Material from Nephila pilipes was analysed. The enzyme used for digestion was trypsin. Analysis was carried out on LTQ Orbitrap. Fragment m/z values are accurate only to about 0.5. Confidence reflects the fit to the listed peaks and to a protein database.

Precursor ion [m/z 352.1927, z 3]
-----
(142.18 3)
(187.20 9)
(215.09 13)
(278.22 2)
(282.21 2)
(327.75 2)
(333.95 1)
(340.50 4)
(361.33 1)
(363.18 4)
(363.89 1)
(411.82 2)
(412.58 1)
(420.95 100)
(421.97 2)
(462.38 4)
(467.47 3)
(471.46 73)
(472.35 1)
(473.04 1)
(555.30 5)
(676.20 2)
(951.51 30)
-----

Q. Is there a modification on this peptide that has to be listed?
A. The answer is no.

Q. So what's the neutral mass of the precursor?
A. 1053.556 Da [(m/z − 1.00728) × 3].

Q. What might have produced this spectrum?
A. ITDAVGHSVR, 99%

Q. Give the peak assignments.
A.
mz,ion
187.20,a2
215.09,b2
363.18,y7^2+
411.82,y8-H2O^2+
420.95,y8^2+
462.38,y9-H2O^2+
471.46,y9^2+
555.30,y5

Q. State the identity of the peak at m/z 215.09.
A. For m/z 215.09, the assignment is b2: the first 2 residues (IT), charge 1+.